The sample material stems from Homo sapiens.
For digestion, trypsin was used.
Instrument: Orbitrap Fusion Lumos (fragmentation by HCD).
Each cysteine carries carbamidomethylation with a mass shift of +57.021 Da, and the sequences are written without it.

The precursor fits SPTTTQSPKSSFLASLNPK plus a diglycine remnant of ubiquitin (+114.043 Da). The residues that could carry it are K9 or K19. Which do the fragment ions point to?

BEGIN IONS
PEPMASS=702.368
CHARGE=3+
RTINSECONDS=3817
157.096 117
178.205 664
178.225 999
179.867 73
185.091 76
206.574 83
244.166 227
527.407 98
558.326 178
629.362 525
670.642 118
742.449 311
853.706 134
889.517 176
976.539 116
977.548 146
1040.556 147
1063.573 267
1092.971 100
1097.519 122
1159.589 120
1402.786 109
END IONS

With the modification on K9 there is a fit to y6 at 629.362, y7 at 742.449 and y10 at 1063.573; with it on K19 there is not. The location is K9: SPTTTQSPK(gg)SSFLASLNPK.

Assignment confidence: very high
Annotation:
y2: 244.166
y5: 558.326
y6: 629.362
y7: 742.449
y8: 889.517
y9: 976.539
y10: 1063.573
y12: 1402.786
b2: 185.091
a2: 157.096